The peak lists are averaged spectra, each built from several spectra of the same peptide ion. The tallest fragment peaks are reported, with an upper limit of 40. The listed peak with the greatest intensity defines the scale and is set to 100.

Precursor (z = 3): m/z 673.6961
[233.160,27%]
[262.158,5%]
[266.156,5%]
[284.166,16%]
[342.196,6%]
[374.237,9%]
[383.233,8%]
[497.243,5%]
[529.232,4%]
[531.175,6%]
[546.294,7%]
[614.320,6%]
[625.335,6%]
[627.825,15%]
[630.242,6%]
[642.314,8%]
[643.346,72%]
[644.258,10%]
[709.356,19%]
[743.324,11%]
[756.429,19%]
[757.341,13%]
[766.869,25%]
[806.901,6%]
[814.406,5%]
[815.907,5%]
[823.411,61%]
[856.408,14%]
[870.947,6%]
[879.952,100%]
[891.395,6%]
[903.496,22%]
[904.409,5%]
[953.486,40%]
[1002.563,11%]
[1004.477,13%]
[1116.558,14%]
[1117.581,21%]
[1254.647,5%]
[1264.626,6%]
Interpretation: LFILDYHDVFLPYVHK, 99%
Formula: C101H143N21O23
Theoretical neutral mass: 2018.0666 Da
Intensity explained: 82%
Cleavages seen: 14 of 15
What each peak is: 233.16: a2+ | 266.16: y2-H2O+ | 284.17: y2+ | 342.20: internal-ILD | 374.24: b3+ | 383.23: y3+ | 497.24: internal-PYVH | 529.23: internal-LDYH | 531.18: internal-DYHD | 546.29: y4+ | 627.83: y10++ | 643.35: y5+ | 709.36: y11++ | 756.43: y6+ | 766.87: y12++ | 814.41: y13-H2O++ | 823.41: y13++ | 870.95: y14-H2O++ | 879.95: y14++ | 903.50: y7+ | 953.49: y15++ | 1002.56: y8+ | 1116.56: b9+ | 1117.58: y9+ | 1254.65: y10+

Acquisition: Sample: Zea mays. The method of fragmentation was CID.